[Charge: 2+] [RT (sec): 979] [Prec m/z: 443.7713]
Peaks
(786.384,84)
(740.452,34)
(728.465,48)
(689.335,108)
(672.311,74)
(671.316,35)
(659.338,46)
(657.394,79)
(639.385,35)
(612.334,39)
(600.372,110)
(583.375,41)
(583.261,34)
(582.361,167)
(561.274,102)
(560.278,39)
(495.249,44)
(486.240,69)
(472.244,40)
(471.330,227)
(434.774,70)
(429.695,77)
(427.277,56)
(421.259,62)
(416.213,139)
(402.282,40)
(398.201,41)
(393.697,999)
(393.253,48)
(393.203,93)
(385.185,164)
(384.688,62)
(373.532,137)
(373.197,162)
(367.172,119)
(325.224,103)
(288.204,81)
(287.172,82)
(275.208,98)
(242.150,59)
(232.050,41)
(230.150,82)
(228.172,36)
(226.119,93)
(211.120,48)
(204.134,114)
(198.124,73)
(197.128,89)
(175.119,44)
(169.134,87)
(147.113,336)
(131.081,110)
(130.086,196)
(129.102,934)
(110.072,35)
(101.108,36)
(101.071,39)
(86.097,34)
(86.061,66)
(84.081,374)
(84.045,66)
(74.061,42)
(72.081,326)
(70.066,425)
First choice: (+57.02)-TKEPVKK
How sure: about even
Also possible: TK(+57.02)EPVKK - less likely; TKE(+57.02)PVKK - less likely
Too few site-determining ions to place the modification firmly.
Peak identities for the first candidate: y1 at 147.113, y2 at 275.208, y4 at 471.330, y5 at 600.372, y6 at 728.465, b2 at 287.172, b3 at 416.213, b5 at 612.334, y1-H2O at 129.102, y1-NH3 at 130.086, y5-H2O at 582.361, b3-H2O at 398.201, a1 at 131.081, int PVK at 325.224, immonium P at 70.066, immonium V at 72.081, immonium T at 74.061, immonium E-H2O at 84.045, immonium K-NH3 at 84.081, immonium K at 101.108

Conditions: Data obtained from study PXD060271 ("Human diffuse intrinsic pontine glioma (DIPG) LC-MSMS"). Species: Homo sapiens. Recorded for this sample: material: cells; extract: anti-Flag immunoprecipitation. The sample was digested using trypsin. Spectra were acquired by HCD fragmentation; the instrument was Q Exactive HF.